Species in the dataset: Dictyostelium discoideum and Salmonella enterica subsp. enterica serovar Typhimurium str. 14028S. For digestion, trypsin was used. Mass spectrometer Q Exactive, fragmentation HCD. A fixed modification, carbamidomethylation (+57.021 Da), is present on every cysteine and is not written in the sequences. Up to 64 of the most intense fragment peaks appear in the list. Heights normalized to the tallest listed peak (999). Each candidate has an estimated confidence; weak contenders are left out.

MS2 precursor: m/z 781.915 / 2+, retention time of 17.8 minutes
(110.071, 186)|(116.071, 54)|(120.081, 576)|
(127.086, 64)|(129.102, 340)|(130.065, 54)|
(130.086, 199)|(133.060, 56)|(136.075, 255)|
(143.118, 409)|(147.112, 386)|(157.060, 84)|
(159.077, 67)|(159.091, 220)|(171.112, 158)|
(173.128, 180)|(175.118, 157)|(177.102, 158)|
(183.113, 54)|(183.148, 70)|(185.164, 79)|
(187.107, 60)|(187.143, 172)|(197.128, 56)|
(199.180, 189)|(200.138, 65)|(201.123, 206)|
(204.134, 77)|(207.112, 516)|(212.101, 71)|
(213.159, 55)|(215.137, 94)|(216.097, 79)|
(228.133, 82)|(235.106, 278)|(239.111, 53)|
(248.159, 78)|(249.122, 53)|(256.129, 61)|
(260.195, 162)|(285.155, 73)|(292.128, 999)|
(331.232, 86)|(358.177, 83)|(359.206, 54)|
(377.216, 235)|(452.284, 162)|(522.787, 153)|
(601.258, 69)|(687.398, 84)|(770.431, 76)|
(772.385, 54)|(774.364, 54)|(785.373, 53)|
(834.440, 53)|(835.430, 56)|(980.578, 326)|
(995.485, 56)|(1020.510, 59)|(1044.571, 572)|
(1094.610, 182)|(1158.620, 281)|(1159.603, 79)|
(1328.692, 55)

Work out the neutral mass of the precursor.
(m/z − 1.00728) × 2 = 1561.815 Da.

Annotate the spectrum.
147.112 y1; 260.195 y2; 331.232 y3; 687.398 y6; 834.440 y7; 1044.571 y9; 522.787 y9²⁺; 1158.620 y10; 235.106 b2; 292.128 b3; 129.102 y1-H2O; 130.086 y1-NH3; 770.431 y7-CH4SO; 980.578 y9-CH4SO; 1094.610 y10-CH4SO; 207.112 a2; 143.118 int GI-CO; 171.112 int GI; 200.138 int IN-CO; 212.101 int NP; 228.133 int IN; 285.155 int GIN; 358.177 int PLM(ox); 601.258 int PLM(ox)NE; 120.081 immonium F

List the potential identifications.
SFGINPLM(ox)NEIALK
Match confidence: very high, 99%

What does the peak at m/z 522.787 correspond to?
The m/z 522.787 peak is y9²⁺, meaning the last 9 residues (PLMNEIALK), charge 2+.

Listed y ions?
y1, y2, y3, y6, y7, y9 and y10.

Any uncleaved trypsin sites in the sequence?
None present.

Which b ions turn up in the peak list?
b2 and b3.